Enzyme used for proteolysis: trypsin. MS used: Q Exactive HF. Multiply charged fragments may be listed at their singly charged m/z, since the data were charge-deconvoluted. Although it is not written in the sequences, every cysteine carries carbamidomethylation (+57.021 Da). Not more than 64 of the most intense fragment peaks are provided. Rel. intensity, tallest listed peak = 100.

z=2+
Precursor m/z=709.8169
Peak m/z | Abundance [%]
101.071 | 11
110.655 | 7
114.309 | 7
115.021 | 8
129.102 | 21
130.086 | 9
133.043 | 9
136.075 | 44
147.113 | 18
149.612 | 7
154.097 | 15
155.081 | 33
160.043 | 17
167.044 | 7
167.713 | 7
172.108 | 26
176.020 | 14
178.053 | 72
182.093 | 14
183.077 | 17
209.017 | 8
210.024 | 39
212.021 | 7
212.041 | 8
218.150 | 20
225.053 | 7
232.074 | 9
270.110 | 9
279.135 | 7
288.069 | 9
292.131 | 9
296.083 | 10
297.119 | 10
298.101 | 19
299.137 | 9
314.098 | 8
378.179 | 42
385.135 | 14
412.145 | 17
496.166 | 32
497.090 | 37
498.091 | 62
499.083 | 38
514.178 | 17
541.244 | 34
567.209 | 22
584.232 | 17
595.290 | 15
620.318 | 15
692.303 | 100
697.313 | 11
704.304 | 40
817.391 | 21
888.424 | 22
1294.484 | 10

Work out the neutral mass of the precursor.
M = (m/z − 1.00728) × 2 = 1417.619 Da.

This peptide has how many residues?
12 residues long.

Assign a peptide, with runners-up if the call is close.
QADDTAIYYCAK, almost certain

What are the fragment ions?
101.071 = a1; 129.102 = y1-H2O; 130.086 = y1-NH3; 133.043 = imm. C(cam); 136.075 = imm. Y; 147.113 = y1; 172.108 = a2; 182.093 = b2-H2O; 183.077 = b2-NH3; 218.150 = y2; 297.119 = b3-H2O; 298.101 = b3-NH3; 378.179 = y3; 412.145 = b4-H2O; 514.178 = b5-NH3; 541.244 = y4; 584.232 = b6-H2O; 697.313 = b7-H2O; 704.304 = y5; 817.391 = y6; 888.424 = y7

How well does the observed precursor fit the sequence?
Computed m/z 709.8165, giving +0.6 ppm error.

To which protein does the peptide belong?
Immunoglobulin heavy variable 2-4 (Ighv2-4, P01821), residues 105 to 116; the same sequence is also encoded elsewhere (other genes: 7).

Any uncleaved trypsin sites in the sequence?
None present.

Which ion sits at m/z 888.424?
m/z 888.424 is assigned as y7, that is, the last 7 residues (AIYYCAK), charge 1+.